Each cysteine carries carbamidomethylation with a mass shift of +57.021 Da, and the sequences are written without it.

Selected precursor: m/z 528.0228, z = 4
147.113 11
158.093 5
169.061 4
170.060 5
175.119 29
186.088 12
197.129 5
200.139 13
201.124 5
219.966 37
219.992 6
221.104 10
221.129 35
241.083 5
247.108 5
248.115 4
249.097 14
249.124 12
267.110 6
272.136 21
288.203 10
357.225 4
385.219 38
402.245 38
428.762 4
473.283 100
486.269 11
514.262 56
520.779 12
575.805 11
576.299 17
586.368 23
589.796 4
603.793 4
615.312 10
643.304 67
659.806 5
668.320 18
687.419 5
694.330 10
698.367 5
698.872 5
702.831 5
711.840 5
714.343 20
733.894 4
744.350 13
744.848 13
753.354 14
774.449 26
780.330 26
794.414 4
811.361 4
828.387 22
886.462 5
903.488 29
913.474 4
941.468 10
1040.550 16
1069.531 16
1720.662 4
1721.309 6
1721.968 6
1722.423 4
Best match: RDLEEANIQHESTLANLR
Conf.: 0.99
Runners-up: n/a
Modifications: none
Error: +0.5 ppm
Bond coverage: 16 of 17
Measured neutral mass: 2108.062 Da
Stretches of unproven order: R1-D2
Annotation: 158.093 (y1-NH3) | 175.119 (y1) | 186.088 (internal-AN) | 249.097 (internal-HE-H2O) | 249.124 (b4-NH3^2) | 267.110 (internal-HE) | 272.136 (b2) | 288.203 (y2) | 357.225 (a3) | 385.219 (b3) | 402.245 (y3) | 473.283 (y4) | 486.269 (a4) | 514.262 (b4) | 520.779 (y9^2) | 575.805 (y10-H2O^2) | 576.299 (y10-NH3^2) | 586.368 (y5) | 603.793 (b10^2) | 615.312 (a5) | 643.304 (b5) | 659.806 (b11-NH3^2) | 668.320 (b11^2) | 687.419 (y6) | 698.367 (y12^2) | 698.872 (y12^2 M+1) | 702.831 (b12-H2O^2) | 711.840 (b12^2) | 714.343 (b6) | 733.894 (y13^2) | 753.354 (b13-H2O^2) | 774.449 (y7) | 811.361 (b7-NH3) | 828.387 (b7) | 886.462 (y8-NH3) | 903.488 (y8) | 913.474 (a8) | 941.468 (b8) | 1040.550 (y9) | 1069.531 (b9)

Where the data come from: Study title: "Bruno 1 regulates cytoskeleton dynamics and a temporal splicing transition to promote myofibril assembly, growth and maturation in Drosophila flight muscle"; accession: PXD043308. Sample source (organism): Drosophila melanogaster. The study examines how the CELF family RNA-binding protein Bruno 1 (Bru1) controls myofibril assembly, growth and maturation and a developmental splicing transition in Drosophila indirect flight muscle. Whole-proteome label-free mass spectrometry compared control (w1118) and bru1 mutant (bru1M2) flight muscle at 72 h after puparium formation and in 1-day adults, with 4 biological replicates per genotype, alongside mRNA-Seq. For digestion, trypsin was used. The measurements used Q Exactive HF as the mass spectrometer and HCD for fragmentation.